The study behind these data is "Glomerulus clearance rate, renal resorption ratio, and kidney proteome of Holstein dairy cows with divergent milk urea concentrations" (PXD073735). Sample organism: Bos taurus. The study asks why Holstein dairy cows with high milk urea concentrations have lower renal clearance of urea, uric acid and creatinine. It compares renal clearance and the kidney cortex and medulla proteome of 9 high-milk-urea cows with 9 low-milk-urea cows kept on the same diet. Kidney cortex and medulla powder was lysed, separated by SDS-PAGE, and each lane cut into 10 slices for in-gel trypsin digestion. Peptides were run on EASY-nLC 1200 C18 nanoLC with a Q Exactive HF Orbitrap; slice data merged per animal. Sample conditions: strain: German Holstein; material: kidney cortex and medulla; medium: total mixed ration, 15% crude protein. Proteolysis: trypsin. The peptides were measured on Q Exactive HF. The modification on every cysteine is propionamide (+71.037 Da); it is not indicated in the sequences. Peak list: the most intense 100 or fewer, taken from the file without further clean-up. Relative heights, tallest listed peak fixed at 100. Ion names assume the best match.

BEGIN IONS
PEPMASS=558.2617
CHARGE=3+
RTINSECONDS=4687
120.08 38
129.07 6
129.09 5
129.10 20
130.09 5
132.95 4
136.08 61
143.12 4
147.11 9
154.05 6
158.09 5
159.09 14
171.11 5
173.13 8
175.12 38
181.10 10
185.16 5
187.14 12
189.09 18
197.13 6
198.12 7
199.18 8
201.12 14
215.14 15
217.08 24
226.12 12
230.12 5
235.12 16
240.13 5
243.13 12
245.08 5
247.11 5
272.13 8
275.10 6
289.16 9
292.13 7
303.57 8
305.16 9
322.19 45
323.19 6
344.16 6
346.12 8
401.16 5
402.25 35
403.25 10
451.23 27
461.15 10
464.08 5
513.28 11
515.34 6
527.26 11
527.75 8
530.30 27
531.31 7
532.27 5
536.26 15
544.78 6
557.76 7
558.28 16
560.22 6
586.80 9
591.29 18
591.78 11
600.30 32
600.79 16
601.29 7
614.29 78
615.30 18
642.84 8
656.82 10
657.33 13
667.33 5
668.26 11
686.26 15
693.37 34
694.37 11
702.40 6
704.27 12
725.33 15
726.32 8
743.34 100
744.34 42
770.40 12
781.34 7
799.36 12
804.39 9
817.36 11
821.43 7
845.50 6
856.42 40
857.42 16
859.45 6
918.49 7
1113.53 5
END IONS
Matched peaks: y(5) (743.34), y(4) (614.29), Imm-Y (136.08), y(2) (322.19), y(5) iso1 (744.34), y(6) (856.42), Imm-F (120.08), y(1) (175.12), y(3) (451.23), b(2) (217.08), a(2) (189.09), y(4) iso1 (615.30), y(6) iso1 (857.42), int(IE-CO) (215.14), b(7)-H2O (686.26), y(5)-H2O (725.33), int(SL) (201.12), b(7) (704.27), b(8)-H2O (799.36), int(IE) (243.13), y(3)++ (226.12), b(8) (817.36), b(4) (461.15), y(2)-NH3 (305.16), b(3) (346.12), int(SL-CO) (173.13), b(5) (560.22), y(2) iso1 (323.19), y(1)-NH3 (158.09), int(ED) (245.08)
Proposed sequence: SEEDVGSLIEYEFR
Confidence: 0.99
Other candidates: nothing close
Molecular formula: C73H109N17O28
Precursor mass error: +0.3 ppm
Share of listed intensity explained: 53%
Cleavages seen: 11 of 13
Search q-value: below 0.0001
From protein: Integrin alpha-6 (ITGA6, E1BFQ6)
Order taken from the database: S1-E2, G6-S7
Likely also present: HPWIVHWDQLPQYQLNR, charge 4, m/z 558.29; its peaks: b(2) (235.12), y(2) (289.16), y(3) (402.25), y(4) (530.30), y(5) (693.37), b(6) (770.40)